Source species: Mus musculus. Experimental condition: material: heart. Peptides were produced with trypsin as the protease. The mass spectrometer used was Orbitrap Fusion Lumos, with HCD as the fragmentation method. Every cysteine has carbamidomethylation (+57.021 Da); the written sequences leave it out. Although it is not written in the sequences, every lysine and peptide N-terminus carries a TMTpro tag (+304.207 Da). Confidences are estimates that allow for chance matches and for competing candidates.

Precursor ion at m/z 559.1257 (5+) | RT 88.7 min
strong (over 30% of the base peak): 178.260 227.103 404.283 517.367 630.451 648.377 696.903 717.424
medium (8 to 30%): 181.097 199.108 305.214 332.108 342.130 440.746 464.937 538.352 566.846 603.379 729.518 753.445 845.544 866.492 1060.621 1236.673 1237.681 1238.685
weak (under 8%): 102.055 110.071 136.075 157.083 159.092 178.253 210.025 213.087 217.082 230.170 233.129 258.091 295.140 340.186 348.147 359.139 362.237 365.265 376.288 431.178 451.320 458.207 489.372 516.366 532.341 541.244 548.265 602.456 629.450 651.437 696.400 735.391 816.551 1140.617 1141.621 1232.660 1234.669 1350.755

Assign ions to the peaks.
451.320  y1 +K
538.352  y2 +S
651.437  y3 +L
845.544  y5 +PP
566.846  y7++ +MR
648.377  y8++ +Y
696.903  y9++ +P
464.937  y9+++
753.445  y10++ +L
866.492  y12++ +PE
404.283  b1 +V
517.367  b2 +L
630.451  b3 +I
729.518  b4 +V
816.551  b5 +S
1060.621  b7 +ED
376.288  a1
489.372  a2
602.456  a3
199.108  internal-PE-CO
213.087  internal-DP
217.082  internal-SE
227.103  internal-PE
332.108  internal-SED
340.186  internal-PEL
342.130  internal-EDP
431.178  internal-VSED
548.265  internal-PYMR
102.055  imm. E
136.075  imm. Y
305.214  intact tag

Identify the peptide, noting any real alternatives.
VLIVSEDPELPYMRPPLSK, probability 0.99

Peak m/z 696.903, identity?
Assignment for m/z 696.903: y9++, i.e. the last 9 residues (PYMRPPLSK), charge 2+.

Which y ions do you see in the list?
y1, y2, y3, y5, y7, y8, y9, y10 and y12.

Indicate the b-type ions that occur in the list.
b1, b2, b3, b4, b5 and b7.

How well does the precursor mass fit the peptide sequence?
Using the theoretical m/z of 559.1243, one obtains an error of +2.5 ppm.